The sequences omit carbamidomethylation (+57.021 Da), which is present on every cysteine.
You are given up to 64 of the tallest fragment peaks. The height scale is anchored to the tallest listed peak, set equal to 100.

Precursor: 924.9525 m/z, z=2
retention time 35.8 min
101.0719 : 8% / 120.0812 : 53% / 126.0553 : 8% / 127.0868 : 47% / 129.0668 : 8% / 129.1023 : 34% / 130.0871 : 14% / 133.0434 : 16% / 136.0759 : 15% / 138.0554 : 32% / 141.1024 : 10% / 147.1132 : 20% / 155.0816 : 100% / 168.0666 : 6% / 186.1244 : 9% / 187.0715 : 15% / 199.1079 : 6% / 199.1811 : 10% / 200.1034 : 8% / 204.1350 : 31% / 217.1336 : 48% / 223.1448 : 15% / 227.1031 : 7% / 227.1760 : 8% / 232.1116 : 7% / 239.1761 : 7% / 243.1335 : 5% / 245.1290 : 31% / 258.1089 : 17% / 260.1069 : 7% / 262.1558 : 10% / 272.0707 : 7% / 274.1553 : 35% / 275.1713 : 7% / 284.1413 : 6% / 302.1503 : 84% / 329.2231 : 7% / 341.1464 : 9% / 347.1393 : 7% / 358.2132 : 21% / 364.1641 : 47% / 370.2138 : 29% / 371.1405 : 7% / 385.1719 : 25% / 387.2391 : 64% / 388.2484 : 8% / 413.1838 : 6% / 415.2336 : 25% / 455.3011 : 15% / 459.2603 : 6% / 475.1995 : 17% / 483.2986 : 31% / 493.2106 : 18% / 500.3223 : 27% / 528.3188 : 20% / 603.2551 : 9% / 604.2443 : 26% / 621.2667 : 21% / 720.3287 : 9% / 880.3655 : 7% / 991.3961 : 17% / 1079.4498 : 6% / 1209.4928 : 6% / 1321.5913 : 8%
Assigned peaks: 147.1132 is y1 +K, 204.1350 is y2 +G, 364.1641 is y3 +C, 493.2106 is y4 +E, 621.2667 is y5 +Q, 720.3287 is y6 +V, 880.3655 is y7 +C, 1079.4498 is y9 +AQ, 1321.5913 is y11 +LE, 155.0816 is b2 +GP, 302.1503 is b3 +F, 415.2336 is b4 +L, 528.3188 is b5 +L, 129.1023 is y1-H2O, 130.0871 is y1-NH3, 186.1244 is y2-H2O, 347.1393 is y3-NH3, 475.1995 is y4-H2O, 603.2551 is y5-H2O, 604.2443 is y5-NH3, 991.3961 is y8-NH3, 284.1413 is b3-H2O, 127.0868 is a2, 274.1553 is a3, 387.2391 is a4, 500.3223 is a5, 199.1811 is internal LL-CO, 200.1034 is internal AQ, 217.1336 is internal PF-CO, 227.1760 is internal LL, 232.1116 is internal CV-CO, 243.1335 is internal LE, 245.1290 is internal PF, 258.1089 is internal QE, 260.1069 is internal CV, 358.2132 is internal PFL, 101.0719 is immonium Q, 120.0812 is immonium F, 133.0434 is immonium C(cam)
Call: GPFLLLEAQCVQECGK (confidence 0.99)
Mods: only the fixed ones
Elemental formula: C80H129N21O25S2
Calculated mass: 1847.8910 Da
Precursor error: -0.3 ppm
Protein match: Extracellular matrix organizing protein FRAS1 (FRAS1, Q86XX4)
Location: 1023-1038
Order not fixed by the main ion series: G1-P2, L6-E7, A8-Q9

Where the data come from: The biological source of the sample is Homo sapiens. Protease used: trypsin. Mass spectrometer Q Exactive, fragmentation HCD.